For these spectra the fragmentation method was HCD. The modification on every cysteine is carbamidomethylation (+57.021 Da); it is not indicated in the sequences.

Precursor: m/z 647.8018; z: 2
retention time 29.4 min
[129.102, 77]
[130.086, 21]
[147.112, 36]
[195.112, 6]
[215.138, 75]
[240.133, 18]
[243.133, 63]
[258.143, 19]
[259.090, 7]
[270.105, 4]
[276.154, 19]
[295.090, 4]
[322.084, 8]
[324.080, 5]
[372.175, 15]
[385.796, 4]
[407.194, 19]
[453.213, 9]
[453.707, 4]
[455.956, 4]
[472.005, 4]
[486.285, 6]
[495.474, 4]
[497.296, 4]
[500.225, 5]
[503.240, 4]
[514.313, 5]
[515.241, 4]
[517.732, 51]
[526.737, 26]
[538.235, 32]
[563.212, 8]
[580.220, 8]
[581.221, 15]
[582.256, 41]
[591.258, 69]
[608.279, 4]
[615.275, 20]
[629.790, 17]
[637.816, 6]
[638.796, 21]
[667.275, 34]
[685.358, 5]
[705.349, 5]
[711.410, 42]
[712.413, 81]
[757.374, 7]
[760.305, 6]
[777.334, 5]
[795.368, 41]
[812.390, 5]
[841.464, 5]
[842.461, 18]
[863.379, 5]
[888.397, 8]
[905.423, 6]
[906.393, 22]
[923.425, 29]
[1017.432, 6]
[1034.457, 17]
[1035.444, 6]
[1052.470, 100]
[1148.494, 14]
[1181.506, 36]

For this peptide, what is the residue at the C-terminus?
Lysine (K)

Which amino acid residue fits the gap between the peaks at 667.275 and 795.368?
With a residue mass of 128.095, lysine (K) matches the gap of 128.093.

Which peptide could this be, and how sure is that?
IEEQKEMMEK - very strong

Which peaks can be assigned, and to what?
129.10 (y1-18); 130.09 (y1-17); 147.11 (y1); 215.14 (a2); 243.13 (b2); 258.14 (y2-18); 259.09 (int(EE)); 276.15 (y2); 372.18 (b3); 407.19 (y3); 453.21 (y7-18(2+)); 453.71 (y7-17(2+)); 515.24 (int(EEQK)); 517.73 (y8-18(2+)); 526.74 (y8(2+)); 538.24 (y4); 582.26 (y9-18(2+)); 591.26 (y9(2+)); 638.80 (precursor-18(2+)); 667.28 (y5); 757.37 (b6); 795.37 (y6); 888.40 (b7); 905.42 (y7-18); 906.39 (y7-17); 923.43 (y7); 1034.46 (y8-18); 1035.44 (y8-17); 1052.47 (y8); 1148.49 (b9); 1181.51 (y9)

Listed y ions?
y1, y2, y3, y4, y5, y6, y7, y8 and y9.